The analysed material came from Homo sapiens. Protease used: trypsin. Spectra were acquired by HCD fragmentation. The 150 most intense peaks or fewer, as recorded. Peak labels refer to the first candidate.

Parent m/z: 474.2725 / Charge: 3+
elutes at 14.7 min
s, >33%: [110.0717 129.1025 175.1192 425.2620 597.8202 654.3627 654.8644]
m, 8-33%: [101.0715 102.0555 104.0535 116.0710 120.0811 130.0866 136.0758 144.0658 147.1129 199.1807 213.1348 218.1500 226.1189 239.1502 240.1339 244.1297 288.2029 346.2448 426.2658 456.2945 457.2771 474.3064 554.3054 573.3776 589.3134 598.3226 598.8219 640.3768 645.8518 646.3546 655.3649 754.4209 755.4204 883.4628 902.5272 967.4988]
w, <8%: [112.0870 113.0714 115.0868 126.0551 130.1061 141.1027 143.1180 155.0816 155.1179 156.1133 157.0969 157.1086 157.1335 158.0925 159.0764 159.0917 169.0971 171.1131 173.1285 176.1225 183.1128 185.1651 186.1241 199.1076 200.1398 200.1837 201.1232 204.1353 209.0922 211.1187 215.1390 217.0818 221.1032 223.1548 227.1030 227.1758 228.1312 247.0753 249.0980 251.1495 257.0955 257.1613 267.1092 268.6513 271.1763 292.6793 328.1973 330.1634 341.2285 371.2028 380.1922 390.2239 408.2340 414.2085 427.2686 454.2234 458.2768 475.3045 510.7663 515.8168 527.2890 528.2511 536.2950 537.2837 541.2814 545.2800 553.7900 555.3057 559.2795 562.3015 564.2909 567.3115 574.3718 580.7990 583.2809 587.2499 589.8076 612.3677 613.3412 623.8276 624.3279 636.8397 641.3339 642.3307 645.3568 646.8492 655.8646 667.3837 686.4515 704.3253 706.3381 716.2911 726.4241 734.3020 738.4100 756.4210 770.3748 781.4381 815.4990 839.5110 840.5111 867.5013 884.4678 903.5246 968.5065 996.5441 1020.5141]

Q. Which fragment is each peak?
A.
ion	m/z
y11++	654.36
y11++ iso1	654.86
y1	175.12
imm(H)	110.07
y10++	597.82
y3	425.26
b7	754.42
y10++ iso1	598.32
y4	554.31
a2	199.18
y11++ iso2	655.36
y2	288.20
imm(E)	102.06
b7 iso1	755.42
y11-NH3++	645.85
y10++ iso2	598.82
y11-NH3++ iso1	646.35
y8	967.50
y3++	213.13
y10-NH3++	589.31
y3 iso1	426.27
b6	640.38
internal-HL	251.15
b7 iso2	756.42
y4 iso1	555.31
a8	839.51
y8 iso1	968.51
imm(R-NH3)	112.09
a7	726.42
y1-NH3	158.09
y5	667.38
y11++ iso3	655.86
y4-H2O	536.30
y3-NH3	408.23
y11-H2O++	645.36
internal-EH-H2O	249.10
b2	227.18
a8 iso1	840.51
internal-EH	267.11
y3 iso2	427.27
b8	867.50
y6	781.44
internal-HL-CO	223.15
y1 iso1	176.12
internal-ARGE	414.21
y2-NH3	271.18
y4-NH3	537.28
internal-LAR	341.23
b9	996.54
a2 iso1	200.18
y9++	562.30
y9-NH3++	553.79
y1-H2O	157.11
b10++	567.31
y4-H2O++	268.65
internal-LEH	380.19

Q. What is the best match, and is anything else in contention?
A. ILARGENLEHLR 0.99

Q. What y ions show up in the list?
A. y1, y2, y3, y4, y5, y6, y8, y9, y10 and y11.